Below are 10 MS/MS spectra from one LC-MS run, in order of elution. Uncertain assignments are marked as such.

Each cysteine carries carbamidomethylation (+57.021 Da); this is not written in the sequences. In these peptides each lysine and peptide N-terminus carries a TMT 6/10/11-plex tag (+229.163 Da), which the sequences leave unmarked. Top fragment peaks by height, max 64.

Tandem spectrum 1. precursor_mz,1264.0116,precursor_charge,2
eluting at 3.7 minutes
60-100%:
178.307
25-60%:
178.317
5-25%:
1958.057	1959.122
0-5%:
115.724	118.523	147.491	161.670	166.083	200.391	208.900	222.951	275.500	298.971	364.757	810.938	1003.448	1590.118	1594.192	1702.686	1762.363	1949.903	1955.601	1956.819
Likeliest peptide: none found
Observed mass: 2526.009 Da

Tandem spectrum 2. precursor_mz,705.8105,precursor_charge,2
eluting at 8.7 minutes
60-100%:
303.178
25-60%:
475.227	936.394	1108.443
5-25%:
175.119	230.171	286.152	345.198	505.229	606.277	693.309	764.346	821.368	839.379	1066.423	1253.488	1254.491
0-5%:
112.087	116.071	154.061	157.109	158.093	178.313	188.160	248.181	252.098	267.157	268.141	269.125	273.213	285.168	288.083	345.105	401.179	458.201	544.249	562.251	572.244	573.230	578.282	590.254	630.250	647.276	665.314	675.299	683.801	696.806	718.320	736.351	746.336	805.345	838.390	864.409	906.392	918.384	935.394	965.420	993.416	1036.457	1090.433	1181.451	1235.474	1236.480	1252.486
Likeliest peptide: DSM[Oxidation]NQDEGNR [likely, 80%]
Observed mass: 1409.606 Da
Peak labels:
  112.087 immonium R-NH3
  157.109 y1-H2O
  158.093 y1-NH3
  175.119 y1
  230.171 whole tag
  345.198 b1
  458.201 y4-NH3
  475.227 y4
  572.244 y5-H2O
  573.230 y5-NH3
  590.254 y5
  665.314 a4
  675.299 b4-H2O
  693.309 b4
  696.806 precursor-H2O²⁺
  821.368 b5
  918.384 b6-H2O
  936.394 b6
  1066.423 y9

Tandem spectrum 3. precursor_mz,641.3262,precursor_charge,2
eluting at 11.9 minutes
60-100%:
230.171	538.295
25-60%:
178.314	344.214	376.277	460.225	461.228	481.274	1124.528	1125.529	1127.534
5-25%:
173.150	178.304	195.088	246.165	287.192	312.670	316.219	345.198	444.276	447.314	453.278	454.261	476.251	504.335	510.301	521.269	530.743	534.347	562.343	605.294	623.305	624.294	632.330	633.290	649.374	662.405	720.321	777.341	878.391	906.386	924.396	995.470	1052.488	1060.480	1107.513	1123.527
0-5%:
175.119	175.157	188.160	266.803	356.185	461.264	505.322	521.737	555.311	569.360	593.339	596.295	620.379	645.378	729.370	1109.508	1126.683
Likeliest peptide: GGCESGEK [likely, 75%]
Observed mass: 1280.638 Da
Peak labels:
  230.171 whole tag
  287.192 b1
  316.219 a2
  344.214 b2
  376.277 y1
  476.251 a3
  505.322 y2
  562.343 y3
  605.294 a4
  632.330 precursor-H2O²⁺
  633.290 b4
  649.374 y4
  720.321 b5
  777.341 b6
  878.391 a7
  906.386 b7
  995.470 y7

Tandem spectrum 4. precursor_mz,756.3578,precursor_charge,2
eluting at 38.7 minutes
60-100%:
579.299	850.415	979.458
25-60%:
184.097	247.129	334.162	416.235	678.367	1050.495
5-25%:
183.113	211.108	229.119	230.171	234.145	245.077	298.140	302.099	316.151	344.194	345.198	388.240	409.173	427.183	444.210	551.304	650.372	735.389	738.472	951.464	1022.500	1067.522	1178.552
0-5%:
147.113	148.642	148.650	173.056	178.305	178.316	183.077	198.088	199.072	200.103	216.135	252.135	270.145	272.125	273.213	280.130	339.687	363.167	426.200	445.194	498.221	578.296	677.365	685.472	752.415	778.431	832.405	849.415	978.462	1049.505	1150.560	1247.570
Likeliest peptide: none found
Observed mass: 1510.701 Da

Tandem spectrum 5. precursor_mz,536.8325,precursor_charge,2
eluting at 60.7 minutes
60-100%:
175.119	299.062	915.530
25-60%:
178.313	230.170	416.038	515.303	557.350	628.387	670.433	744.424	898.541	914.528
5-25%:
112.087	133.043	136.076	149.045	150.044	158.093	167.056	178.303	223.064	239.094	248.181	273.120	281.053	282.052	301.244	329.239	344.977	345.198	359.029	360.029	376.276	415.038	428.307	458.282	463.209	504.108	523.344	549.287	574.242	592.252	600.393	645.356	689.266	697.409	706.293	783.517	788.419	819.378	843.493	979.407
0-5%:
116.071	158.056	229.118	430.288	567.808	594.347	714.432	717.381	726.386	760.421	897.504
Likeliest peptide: VVELIDR [probable, 85%]
Monoisotopic mass: 1071.6491 Da
Observed mass: 1071.650 Da
Peak labels:
  112.087 immonium R-NH3
  158.093 y1-NH3
  175.119 y1
  230.170 whole tag
  273.120 y2-NH3
  301.244 a1
  329.239 b1
  428.307 b2
  557.350 b3
  645.356 y5
  670.433 b4
  744.424 y6
  783.517 b5
  898.541 b6
Probably co-isolated: DLGICLNECQR [z=3] - b2 458.282, y3 463.209, b3 515.303, y4 592.252, b4 628.387, y5 706.293, b5 788.419, y6 819.378, y7 979.407

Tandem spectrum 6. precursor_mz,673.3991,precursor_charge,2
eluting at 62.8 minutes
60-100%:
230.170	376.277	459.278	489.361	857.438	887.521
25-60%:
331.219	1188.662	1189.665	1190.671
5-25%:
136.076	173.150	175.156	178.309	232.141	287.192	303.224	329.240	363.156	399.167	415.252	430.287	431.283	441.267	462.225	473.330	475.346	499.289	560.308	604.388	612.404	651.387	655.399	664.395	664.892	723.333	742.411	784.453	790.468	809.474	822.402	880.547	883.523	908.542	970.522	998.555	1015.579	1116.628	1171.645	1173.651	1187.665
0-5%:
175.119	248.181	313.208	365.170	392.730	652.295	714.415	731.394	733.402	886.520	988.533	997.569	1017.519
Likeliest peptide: TQPWDIK [confident, 99%]
Monoisotopic mass: 1344.7807 Da
Observed mass: 1344.784 Da
Peak labels:
  230.170 whole tag
  303.224 a1
  331.219 b1
  376.277 y1
  399.167 internal-PWD
  431.283 a2
  441.267 b2-H2O
  459.278 b2
  489.361 y2
  499.289 y6-H2O²⁺
  604.388 y3
  664.395 precursor-H2O²⁺
  664.892 precursor-NH3²⁺
  714.415 a4
  742.411 b4
  790.468 y4
  857.438 b5
  887.521 y5
  970.522 b6
  997.569 y6-H2O
  998.555 y6-NH3
  1015.579 y6

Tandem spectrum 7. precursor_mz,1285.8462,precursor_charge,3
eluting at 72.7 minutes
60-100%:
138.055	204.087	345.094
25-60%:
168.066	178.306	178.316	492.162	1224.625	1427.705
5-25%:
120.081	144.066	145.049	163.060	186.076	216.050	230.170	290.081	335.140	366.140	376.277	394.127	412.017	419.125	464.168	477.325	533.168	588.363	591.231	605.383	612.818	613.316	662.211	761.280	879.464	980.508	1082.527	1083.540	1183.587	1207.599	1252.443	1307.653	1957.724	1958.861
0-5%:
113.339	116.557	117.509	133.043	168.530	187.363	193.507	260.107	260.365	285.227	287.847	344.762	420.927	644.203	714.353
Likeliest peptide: unidentified
Observed mass: 3854.517 Da

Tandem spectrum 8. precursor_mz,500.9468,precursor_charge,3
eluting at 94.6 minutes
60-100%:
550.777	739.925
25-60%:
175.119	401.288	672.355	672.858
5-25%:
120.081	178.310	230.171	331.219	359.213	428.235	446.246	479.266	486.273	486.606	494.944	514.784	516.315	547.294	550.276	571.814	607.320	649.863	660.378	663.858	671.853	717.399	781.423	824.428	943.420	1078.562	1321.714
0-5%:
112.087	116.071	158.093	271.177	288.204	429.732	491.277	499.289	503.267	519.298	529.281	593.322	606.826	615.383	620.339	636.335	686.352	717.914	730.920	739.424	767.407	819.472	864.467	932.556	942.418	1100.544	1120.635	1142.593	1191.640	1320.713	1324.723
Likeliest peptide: not identified
Observed mass: 1499.819 Da

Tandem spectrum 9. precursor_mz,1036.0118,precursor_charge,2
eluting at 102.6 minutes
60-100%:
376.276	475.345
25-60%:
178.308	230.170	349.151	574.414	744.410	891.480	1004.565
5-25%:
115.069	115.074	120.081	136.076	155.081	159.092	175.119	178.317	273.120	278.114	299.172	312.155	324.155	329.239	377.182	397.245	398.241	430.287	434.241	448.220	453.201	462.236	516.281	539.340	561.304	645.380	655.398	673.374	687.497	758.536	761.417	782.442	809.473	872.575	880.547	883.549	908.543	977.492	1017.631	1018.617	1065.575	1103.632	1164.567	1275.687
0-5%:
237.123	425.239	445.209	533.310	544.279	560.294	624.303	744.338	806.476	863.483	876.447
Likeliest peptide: unknown
Observed mass: 2070.009 Da

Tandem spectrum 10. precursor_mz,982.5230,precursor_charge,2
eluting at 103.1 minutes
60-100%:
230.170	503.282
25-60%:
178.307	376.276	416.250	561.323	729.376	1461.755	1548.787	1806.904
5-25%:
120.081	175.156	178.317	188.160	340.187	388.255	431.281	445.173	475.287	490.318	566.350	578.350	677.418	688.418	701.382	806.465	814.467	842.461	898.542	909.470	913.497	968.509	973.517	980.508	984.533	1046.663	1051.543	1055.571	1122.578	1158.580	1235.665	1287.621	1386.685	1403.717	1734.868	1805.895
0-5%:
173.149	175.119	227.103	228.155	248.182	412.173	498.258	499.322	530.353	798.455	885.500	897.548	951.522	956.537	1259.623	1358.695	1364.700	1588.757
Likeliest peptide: none found
Observed mass: 1963.031 Da

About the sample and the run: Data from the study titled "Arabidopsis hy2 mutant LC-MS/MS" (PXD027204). Species sampled: Arabidopsis thaliana. Sample conditions: strain: Col-4; material: seedlings; genotype: wild type; medium: half-strength Murashige and Skoog, 1% sucrose, agar; fraction: 5. Protease for the digest: trypsin. Run on Orbitrap Fusion Lumos, fragmented with HCD.